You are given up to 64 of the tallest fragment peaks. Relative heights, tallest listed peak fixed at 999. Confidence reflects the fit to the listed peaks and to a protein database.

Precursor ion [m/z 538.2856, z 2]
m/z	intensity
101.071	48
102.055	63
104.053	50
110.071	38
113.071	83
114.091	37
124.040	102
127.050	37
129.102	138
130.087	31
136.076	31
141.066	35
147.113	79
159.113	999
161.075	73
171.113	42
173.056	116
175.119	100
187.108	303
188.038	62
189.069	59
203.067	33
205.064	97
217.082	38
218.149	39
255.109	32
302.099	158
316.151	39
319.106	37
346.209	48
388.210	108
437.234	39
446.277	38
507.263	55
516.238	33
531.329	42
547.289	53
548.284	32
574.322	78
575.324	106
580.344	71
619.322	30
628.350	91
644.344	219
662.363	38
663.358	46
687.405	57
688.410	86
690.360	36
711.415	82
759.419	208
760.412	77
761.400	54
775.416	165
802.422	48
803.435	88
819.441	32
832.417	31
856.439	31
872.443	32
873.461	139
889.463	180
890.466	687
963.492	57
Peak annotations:
y1+ +K: 147.113
y2+ +A: 218.149
y3+ +Q: 346.209
y5+ +EV: 574.322
y6+ +I: 687.405
y8+ +SD: 889.463
b2+ +SV: 187.108
y1-H2O+: 129.102
y1-NH3+: 130.087
y8-NH3+: 872.443
a2+: 159.113
int SDI: 316.151
imm. Q: 101.071
imm. E: 102.055
Potential peptides: {"SVSDIEVQAK": "99%"}
Modifications: none | Calculated mass: 1074.5557 Da | Mass error: +0.9 ppm | Matched intensity: 34% | Backbone bonds with an ion: 6 of 9 | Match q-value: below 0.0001 | Neutral mass: 1074.557 Da

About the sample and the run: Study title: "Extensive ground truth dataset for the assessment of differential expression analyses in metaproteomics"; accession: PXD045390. Digestion was done with trypsin. Fragmentation by HCD; spectra measured on Orbitrap Exploris 480.